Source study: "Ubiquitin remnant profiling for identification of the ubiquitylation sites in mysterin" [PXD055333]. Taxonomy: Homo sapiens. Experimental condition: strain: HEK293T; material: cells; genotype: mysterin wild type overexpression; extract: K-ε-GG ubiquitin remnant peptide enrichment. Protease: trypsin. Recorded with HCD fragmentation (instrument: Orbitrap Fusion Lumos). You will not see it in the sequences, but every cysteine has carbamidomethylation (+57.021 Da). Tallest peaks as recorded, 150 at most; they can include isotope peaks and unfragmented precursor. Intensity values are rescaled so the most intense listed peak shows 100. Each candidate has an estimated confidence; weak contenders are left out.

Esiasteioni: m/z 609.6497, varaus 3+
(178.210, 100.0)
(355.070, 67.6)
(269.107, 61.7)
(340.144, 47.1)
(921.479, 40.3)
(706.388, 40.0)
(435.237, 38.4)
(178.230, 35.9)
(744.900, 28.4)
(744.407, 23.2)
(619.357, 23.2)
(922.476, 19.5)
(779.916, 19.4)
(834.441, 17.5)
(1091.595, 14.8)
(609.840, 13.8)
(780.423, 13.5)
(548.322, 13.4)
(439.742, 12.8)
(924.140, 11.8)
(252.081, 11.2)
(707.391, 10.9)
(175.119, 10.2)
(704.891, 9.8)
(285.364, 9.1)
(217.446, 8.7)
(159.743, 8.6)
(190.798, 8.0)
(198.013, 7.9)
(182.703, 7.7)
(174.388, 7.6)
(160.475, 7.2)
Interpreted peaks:
  175.119 y1 +R
  435.237 y3 +PY
  548.322 y4 +L
  619.357 y5 +A
  706.388 y6 +S
  834.441 y7 +Q
  921.479 y8 +S
  1091.595 y10 +GL
  744.407 y13++ +PGK(gg)
  779.916 y14++ +A
  269.107 b2 +MH
  340.144 b3 +A
  707.391 y6 iso1
  780.423 y14++ iso1
  922.476 y8 iso1
Ranking:
1. MHAPGK(gg)GLSQSALPYR (secure)
Mods: a diglycine remnant of ubiquitin on K6 | Molecular formula: C79H127N25O23S | Calculated mass: 1825.9257 Da | Error: +0.8 ppm | Backbone bonds with an ion: 10 of 15 | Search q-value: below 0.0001 | Source protein: Small ribosomal subunit protein uS15 (RPS13, P62277) | Residues whose order the peaks leave open: M1-H2, P4-K6, G7-L8, P14-Y15